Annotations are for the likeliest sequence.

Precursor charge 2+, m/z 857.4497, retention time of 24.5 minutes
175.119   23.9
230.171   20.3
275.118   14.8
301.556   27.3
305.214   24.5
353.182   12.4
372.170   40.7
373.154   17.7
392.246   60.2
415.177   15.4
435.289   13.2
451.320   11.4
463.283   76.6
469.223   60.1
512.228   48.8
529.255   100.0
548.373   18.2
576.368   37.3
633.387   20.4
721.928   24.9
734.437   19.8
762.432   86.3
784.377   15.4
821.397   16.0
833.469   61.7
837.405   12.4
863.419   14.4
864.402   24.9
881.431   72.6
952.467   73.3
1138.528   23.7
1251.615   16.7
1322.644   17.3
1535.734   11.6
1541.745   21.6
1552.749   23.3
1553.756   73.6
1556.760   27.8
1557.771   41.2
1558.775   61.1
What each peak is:
y1 175.119
y4 529.255
y7 784.377
y8 881.431
y9 952.467
y11 1138.528
y12 1251.615
y13 1322.644
b1 392.246
b2 463.283
b3 576.368
b4 633.387
b5 762.432
b6 833.469
y3-NH3 415.177
y4-NH3 512.228
y8-H2O 863.419
y8-NH3 864.402
a2 435.289
a3 548.373
a5 734.437
internal PPGT 353.182
tag ion 305.214
Top hit: [+304.2071]-SALGEAPPGTPPC[+57.0215]R, 99%
PTMs: a TMTpro tag on the N-terminus and carbamidomethylation on C13 | Precursor error: +0.5 ppm | Explained intensity: 63% | Bond coverage: 9 of 13 | Protein match: Zinc finger protein 428 (Zfp428, D4A7Q6) | Location: 101-114 | Taxon: Rattus norvegicus | Order taken from the database: P8-T10, P11-C13

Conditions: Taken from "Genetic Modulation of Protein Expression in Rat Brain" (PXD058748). Sample origin: Rattus norvegicus. Experimental condition: material: whole brain. For digestion, trypsin was used. Note that the data were acquired on Orbitrap Fusion with HCD fragmentation.